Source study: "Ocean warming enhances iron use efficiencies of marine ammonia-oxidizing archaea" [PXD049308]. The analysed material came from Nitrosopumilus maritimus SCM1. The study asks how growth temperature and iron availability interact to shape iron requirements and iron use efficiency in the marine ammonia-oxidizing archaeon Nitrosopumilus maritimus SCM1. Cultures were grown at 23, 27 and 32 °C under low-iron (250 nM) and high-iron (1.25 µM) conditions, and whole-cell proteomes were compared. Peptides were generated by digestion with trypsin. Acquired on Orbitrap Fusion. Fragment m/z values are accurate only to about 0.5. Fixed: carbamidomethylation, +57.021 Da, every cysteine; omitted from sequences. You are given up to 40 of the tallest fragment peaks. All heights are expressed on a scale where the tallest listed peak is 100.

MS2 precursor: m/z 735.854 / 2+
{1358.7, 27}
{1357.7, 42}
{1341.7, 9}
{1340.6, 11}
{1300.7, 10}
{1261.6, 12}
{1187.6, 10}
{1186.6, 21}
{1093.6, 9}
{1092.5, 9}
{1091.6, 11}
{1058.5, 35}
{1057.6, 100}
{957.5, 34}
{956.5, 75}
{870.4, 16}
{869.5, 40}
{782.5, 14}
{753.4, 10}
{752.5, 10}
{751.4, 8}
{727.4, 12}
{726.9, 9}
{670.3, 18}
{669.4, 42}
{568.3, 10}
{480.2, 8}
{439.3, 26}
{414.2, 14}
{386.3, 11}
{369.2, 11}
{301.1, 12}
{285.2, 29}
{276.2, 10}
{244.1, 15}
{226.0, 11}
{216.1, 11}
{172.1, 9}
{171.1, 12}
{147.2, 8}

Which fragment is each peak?
y1: 147.2
y2: 276.2
y3: 439.3
y4: 568.3
y5: 669.4
y6: 782.5
y7: 869.5
y8: 956.5
y9: 1057.6
y10: 1186.6
y11: 1300.7
y12: 1357.7
b2: 171.1
b3: 285.2
b4: 414.2
y12-NH3: 1340.6
a4: 386.3
parent-H2O++: 726.9
y5 M+1: 670.3
y7 M+1: 870.4
y8 M+1: 957.5
y9 M+1: 1058.5
y10 M+1: 1187.6
y12-NH3 M+1: 1341.7
y12 M+1: 1358.7

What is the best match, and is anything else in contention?
IGNETSSITEYEK
Conf.: firm, 99%
Other possibilities: n/a

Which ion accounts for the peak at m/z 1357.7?
The peak at m/z 1357.7 comes from y12, that is, the last 12 residues (GNETSSITEYEK), charge 1+.

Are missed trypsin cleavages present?
No.

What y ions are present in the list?
y1, y2, y3, y4, y5, y6, y7, y8, y9, y10, y11 and y12.

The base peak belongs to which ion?
Ion: y9. m/z: 1057.6. Corresponds to the last 9 residues (TSSITEYEK), charge 1+.